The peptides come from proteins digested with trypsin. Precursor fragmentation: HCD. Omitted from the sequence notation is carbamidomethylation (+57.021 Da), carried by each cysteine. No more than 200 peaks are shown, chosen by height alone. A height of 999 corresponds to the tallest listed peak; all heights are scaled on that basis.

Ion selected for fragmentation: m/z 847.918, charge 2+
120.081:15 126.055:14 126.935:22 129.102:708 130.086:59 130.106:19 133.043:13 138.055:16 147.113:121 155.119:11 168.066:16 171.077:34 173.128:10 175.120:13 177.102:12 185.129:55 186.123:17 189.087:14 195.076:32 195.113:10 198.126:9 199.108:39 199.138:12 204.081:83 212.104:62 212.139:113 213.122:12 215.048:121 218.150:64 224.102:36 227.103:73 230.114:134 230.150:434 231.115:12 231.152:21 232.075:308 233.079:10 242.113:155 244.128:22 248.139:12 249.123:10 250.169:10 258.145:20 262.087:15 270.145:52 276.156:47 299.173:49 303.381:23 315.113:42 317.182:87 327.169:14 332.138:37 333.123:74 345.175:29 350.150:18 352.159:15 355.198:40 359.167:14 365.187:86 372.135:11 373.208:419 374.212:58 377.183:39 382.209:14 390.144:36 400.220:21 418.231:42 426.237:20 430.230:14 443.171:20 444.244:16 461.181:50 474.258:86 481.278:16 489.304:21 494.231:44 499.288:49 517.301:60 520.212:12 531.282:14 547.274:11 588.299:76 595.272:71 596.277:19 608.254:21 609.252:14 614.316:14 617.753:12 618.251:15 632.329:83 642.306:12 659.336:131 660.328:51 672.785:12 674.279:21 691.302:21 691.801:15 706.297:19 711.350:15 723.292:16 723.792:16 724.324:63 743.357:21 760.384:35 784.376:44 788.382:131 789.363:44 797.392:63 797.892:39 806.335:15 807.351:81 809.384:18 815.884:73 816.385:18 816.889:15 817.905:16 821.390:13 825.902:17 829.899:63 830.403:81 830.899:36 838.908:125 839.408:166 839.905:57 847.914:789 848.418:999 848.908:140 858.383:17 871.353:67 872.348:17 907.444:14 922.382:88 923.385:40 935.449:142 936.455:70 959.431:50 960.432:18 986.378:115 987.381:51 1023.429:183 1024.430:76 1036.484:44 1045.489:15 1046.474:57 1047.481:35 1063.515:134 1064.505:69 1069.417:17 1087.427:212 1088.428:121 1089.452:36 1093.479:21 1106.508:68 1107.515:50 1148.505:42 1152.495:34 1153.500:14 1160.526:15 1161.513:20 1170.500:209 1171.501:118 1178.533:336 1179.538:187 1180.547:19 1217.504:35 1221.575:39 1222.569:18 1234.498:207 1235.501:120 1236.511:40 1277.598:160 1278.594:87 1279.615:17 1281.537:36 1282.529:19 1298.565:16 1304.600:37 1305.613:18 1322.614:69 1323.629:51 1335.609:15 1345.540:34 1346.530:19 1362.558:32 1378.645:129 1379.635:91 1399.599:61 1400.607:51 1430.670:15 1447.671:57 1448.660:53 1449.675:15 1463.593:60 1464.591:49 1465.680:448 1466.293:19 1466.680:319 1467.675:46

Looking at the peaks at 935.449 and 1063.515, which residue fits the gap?
A residue mass of 128.059, that of glutamine (Q), matches the observed gap of 128.066.

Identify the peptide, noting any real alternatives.
TKSTVDQFEANTPEK
Match confidence: 99%

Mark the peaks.
848.418: p²⁺ 13C
847.914: p²⁺
129.102: y(1)-H2O
1465.680: y(13)
230.150: b(2)
373.208: y(3)
1178.533: y(10)
1466.680: y(13) 13C
1179.538: y(10) 13C
839.408: p-NH3²⁺
1277.598: y(11)
935.449: y(8)
1063.515: y(9)
659.336: y(6)
788.382: y(7)
1378.645: y(12)
838.908: p-H2O²⁺
147.113: y(1)
212.139: b(2)-H2O
1278.594: y(11) 13C
317.182: b(3)
474.258: y(4)
632.329: b(6)
588.299: y(5)
227.103: internal PE
936.455: y(8) 13C
1322.614: b(12)
797.392: y(14)²⁺
517.301: b(5)
130.086: y(1)-NH3
374.212: y(3) 13C
1046.474: y(9)-NH3
1447.671: y(13)-H2O
839.905: p-NH3²⁺ 13C
1323.629: b(12) 13C
299.173: b(3)-H2O
499.288: b(5)-H2O
276.156: y(2)
1467.675: y(13) 13C2
418.231: b(4)
355.198: y(3)-H2O
199.108: internal TP
797.892: y(14)²⁺ 13C
1221.575: b(11)
760.384: b(7)
1047.481: y(9)-NH3 13C
171.077: internal ST-H2O
400.220: b(4)-H2O
231.152: b(2) 13C
743.357: b(7)-NH3
489.304: a(5)
258.145: y(2)-H2O
1161.513: y(10)-NH3
130.106: y(1)-H2O 13C
1180.547: y(10) 13C2
1222.569: b(11) 13C
1160.526: y(10)-H2O
120.081: immonium F
1045.489: y(9)-H2O
907.444: b(8)
189.087: internal ST
614.316: b(6)-H2O
642.306: y(6)-NH3
213.122: b(2)-NH3

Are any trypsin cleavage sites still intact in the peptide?
1 missed, following K2.

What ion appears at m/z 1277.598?
The peak at m/z 1277.598 belongs to y(11), i.e. the last 11 residues (VDQFEANTPEK), charge 1+.